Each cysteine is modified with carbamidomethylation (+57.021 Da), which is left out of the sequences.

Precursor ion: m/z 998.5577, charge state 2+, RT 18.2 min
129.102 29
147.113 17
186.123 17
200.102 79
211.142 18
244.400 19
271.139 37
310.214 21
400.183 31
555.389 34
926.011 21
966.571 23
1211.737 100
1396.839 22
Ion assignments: y(11)+ (1211.737), b(2)+ (200.102), b(3)+ (271.139), y(5)+ (555.389), b(4)+ (400.183), y(1)-H2O+ (129.102), y(13)+ (1396.839), internal PIV (310.214), internal PI (211.142), internal GK (186.123), y(1)+ (147.113)
Potential peptides:
* AQAEAEGKPSESKKPIVVK	0.90
Calculated mass: 1995.1001 Da | Error: +0.4 ppm | Order not shown by the fragments: A1-Q2, A5-E6, G7-K8, P9-K14, P15-V18

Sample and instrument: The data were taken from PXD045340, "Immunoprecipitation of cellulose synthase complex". The sample was obtained from Arabidopsis thaliana. Conditions of this sample: material: seedlings; genotype: expressing LTi6b-GFP; treatment: control bait LTi6b-GFP; time: 10 days old; extract: GFP-Trap immunoprecipitation, on-bead trypsin digest. enzyme=trypsin. MS/MS on Q Exactive, fragmentation by HCD.